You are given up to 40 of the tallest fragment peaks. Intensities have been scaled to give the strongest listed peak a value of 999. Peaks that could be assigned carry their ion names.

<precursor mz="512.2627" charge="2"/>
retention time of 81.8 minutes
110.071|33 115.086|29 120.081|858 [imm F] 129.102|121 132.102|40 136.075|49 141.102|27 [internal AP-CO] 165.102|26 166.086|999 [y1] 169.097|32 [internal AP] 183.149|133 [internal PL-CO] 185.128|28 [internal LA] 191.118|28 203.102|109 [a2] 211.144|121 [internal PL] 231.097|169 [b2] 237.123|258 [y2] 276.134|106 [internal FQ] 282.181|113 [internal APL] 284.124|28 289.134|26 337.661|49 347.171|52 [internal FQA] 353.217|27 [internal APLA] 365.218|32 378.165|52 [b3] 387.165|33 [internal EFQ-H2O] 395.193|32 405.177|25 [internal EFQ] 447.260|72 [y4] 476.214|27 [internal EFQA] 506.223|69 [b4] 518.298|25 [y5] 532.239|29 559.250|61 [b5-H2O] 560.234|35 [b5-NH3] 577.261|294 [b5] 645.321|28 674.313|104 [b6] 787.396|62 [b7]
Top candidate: TEFQAPLAF
Estimated probability: 99%
Formula: C49H70N10O14
Precursor mass error: +3.5 ppm
Share of listed intensity explained: 88%
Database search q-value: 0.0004
Residues whose order the peaks leave open: T1-E2

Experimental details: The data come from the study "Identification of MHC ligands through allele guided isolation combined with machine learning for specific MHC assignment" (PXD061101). Sample: Homo sapiens. Experimental condition: strain: LP-1; material: cell line MHC class I immunopeptides; extract: sequential acetonitrile elution (mix). Digestion: none; peptides measured without protease treatment. How were the spectra acquired? On Q Exactive, using HCD.